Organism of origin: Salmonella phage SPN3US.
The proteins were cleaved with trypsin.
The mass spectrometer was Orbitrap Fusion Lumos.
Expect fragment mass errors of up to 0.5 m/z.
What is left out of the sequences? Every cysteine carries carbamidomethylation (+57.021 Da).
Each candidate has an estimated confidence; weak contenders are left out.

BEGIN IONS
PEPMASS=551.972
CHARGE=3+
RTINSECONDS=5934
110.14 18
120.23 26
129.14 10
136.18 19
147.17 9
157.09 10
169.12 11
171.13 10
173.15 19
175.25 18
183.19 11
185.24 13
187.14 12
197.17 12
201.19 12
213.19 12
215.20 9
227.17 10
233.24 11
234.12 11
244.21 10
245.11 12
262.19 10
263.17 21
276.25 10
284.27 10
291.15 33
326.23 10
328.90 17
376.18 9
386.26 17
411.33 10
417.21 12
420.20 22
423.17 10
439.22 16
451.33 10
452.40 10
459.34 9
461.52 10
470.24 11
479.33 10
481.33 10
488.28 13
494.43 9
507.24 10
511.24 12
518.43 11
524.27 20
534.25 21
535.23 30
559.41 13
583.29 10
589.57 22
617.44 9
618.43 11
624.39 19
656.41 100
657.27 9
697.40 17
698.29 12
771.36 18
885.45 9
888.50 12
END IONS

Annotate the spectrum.
y1 = 175.25; b2 = 213.19; y2-H2O = 244.21; y2 = 262.19; b3 = 326.23; b7++ = 386.26; y4 = 488.28; b5 = 511.24; y5 = 559.41; b6 = 624.39; y6 = 656.41; y6 iso1 = 657.27; b7 = 771.36; b8 = 885.45

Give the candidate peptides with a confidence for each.
DPLNALM[Oxidation]NIPAILSR - 99%

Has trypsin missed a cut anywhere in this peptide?
There are none.

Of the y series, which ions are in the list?
y1, y2, y4, y5 and y6.

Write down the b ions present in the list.
b2, b3, b5, b6, b7 and b8.

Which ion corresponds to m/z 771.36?
m/z 771.36 corresponds to b7, i.e. the first 7 residues (DPLNALM), charge 1+.